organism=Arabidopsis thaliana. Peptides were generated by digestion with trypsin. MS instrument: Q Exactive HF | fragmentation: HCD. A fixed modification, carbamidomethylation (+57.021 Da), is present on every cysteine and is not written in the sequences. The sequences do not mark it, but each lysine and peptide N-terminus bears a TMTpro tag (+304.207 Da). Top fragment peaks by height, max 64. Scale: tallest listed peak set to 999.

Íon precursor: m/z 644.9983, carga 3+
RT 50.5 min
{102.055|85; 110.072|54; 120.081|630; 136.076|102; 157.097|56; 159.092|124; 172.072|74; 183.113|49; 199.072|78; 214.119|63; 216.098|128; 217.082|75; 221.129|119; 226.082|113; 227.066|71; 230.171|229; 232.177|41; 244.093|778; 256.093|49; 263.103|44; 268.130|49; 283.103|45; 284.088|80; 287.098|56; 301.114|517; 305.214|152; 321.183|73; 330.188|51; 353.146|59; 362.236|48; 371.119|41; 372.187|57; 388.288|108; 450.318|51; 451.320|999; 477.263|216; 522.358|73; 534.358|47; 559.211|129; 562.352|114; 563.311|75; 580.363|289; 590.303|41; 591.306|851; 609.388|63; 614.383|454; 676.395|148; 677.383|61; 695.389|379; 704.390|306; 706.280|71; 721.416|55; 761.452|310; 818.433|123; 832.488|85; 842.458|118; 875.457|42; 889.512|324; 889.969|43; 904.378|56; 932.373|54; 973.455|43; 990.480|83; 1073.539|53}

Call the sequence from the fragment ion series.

Neutral precursor mass: 1931.973 Da, from m/z 644.9983 at charge 3+.

y ions read from the C-terminal end; the starting point is water plus a proton (19.018):
y1 451.320: +432.302 = K(+304.21)
y2 580.363: +129.043 = E
y3 695.389: +115.026 = D
y4 842.458: +147.069 = F
Spacing between the final y ion and MH+: 1090.52 = a gap, not read here

The b series goes from the N-terminus, and its starting value is a proton (1.007):
b1 362.236: +361.229 = G with the terminal +304.21
b2 477.263: +115.027 = D
b3 591.306: +114.043 = N
b4 704.390: +113.084 = L/I
b5 818.433: +114.043 = N
b6 875.457: +57.024 = G
b7 990.480: +115.023 = D

Between the cleavages of b 990.480 and y 842.458, by the precursor mass: 101.05 = T

The peptide in the match is GDNINGDTFDEK, at 1931.972 Da by calculation. The ladders do not distinguish L from I.

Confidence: 99%
Matched peaks: imm(E) 102.055 | imm(F) 120.081 | int NG 172.072 | int DT-H2O 199.072 | int DT 217.082 | int FD 263.103 | int NGD 287.098 | intact tag 305.214 | b1 362.236 | y1 451.320 | b2 477.263 | y2-H2O 562.352 | a3 563.311 | y2 580.363 | b3 591.306 | a4 676.395 | y3-H2O 677.383 | y3 695.389 | b4 704.390 | b5 818.433 | y4 842.458 | b6 875.457 | b7-NH3 973.455 | b7 990.480